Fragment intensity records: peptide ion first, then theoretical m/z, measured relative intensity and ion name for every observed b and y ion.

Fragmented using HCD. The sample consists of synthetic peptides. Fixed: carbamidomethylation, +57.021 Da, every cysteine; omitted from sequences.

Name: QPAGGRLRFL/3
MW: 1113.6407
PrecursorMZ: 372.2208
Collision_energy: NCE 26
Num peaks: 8
132.1019 3 y1
381.2427 4 y6^2
409.7534 49 y7^2
435.2714 1 y3
445.2720 100 y8^2
492.2803 1 b9^2
493.7983 13 y9^2
548.3555 3 y4

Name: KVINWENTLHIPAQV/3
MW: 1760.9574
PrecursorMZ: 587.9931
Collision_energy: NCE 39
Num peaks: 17
118.0863 100 y1
159.0946 27 W immonium
228.1707 10 b2
246.1448 7 y2
341.2547 17 b3
442.7349 3 b7^2
455.2976 9 b4
493.2587 8 b8^2
618.3302 88 b10^2
641.3770 17 b5
674.8723 17 b11^2
770.4196 8 b6
884.4625 6 b7
985.5101 16 b8
1098.5942 72 b9
1235.6531 13 b10
1348.7372 7 b11

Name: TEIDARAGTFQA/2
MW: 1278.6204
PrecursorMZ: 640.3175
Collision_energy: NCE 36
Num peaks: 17
218.1135 12 y2
231.0975 100 b2
344.1816 2 b3
365.1819 3 y3
407.7063 2 b8^2
459.2086 2 b4
530.2457 1 b5
686.3468 11 b6
750.3893 12 y7
757.3839 4 b7
814.4053 9 b8
821.4265 64 y8
915.4531 25 b9
936.4534 64 y9
1049.5375 57 y10
1062.5215 22 b10
1178.5801 3 y11

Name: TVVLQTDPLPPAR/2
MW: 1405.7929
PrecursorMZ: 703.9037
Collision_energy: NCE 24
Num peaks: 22
175.1190 4 y1
201.1234 51 b2
300.1918 64 b3
343.2088 9 y3
413.2758 22 b4
440.2616 100 y4
497.7694 9 y9^2
541.3344 14 b5
553.3456 3 y5
554.3115 16 y10^2
603.8457 16 y11^2
642.3821 9 b6
650.3984 77 y6
757.4091 16 b7
765.4254 30 y7
854.4618 2 b8
866.4730 59 y8
967.5459 16 b9
994.5316 44 y9
1064.5986 2 b10
1107.6157 30 y10
1206.6841 17 y11

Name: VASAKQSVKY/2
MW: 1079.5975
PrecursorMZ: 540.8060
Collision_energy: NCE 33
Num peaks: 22
171.1128 75 b2
182.0812 29 y1
258.1448 20 b3
310.1761 68 y2
329.1819 5 b4
376.7187 6 y6^2
409.2445 4 y3
412.2372 5 y7^2
450.2691 9 b9^2
455.7533 69 y8^2
457.2769 7 b5
491.2718 87 y9^2
496.2766 17 y4
585.3355 15 b6
624.3351 21 y5
672.3675 47 b7
752.4301 29 y6
771.4359 56 b8
823.4672 23 y7
899.5309 5 b9
910.4993 100 y8
981.5364 32 y9

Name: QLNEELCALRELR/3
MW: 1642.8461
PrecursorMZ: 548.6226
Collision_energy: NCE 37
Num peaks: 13
175.1190 43 y1
242.1499 5 b2
287.1770 2 y4^2
288.2030 48 y2
379.2376 11 y6^2
417.2456 6 y3
459.2529 30 y7^2
515.7949 52 y8^2
580.3162 48 y9^2
644.8375 37 y10^2
701.8590 100 y11^2
757.4679 3 y6
758.4011 20 y12^2

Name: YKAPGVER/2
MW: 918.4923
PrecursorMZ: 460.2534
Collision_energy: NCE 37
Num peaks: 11
175.1190 22 y1
279.1557 16 y5^2
292.1656 17 b2
304.1616 2 y2
363.2027 18 b3
378.7218 2 y7^2
403.2299 2 y3
460.2514 15 y4
557.3042 100 y5
628.3413 84 y6
756.4363 6 y7